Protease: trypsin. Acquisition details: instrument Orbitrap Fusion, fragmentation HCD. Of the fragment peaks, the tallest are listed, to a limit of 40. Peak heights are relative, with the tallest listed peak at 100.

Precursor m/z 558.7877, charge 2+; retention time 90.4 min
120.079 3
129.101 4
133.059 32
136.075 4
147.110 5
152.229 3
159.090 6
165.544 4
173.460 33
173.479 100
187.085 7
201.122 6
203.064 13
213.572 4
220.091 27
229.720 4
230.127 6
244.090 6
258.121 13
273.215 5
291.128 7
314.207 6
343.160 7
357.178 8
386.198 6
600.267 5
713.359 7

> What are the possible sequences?
AWVDQILASN
Estimated probability: 99%
Other candidates: n/a

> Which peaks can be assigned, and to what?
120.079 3 unknown
129.101 4 unknown
133.059 32 y(1)+
136.075 4 unknown
147.110 5 unknown
152.229 3 unknown
159.090 6 Imm-W
165.544 4 unknown
173.460 33 unknown
173.479 100 unknown
187.085 7 unknown
201.122 6 unknown
203.064 13 y(2)-NH3+
213.572 4 unknown
220.091 27 y(2)+
229.720 4 unknown
230.127 6 a(2)+
244.090 6 unknown
258.121 13 b(2)+
273.215 5 unknown
291.128 7 y(3)+
314.207 6 unknown
343.160 7 internal VDQ
357.178 8 unknown
386.198 6 y(4)-H2O+
600.267 5 b(5)+
713.359 7 b(6)+

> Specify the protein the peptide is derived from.
Chymotrypsin B (H4Q32_001479, A0ABQ8MI91), residues 256 to 265; number of other genes with the same peptide: 1.

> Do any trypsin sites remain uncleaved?
The peptide contains none.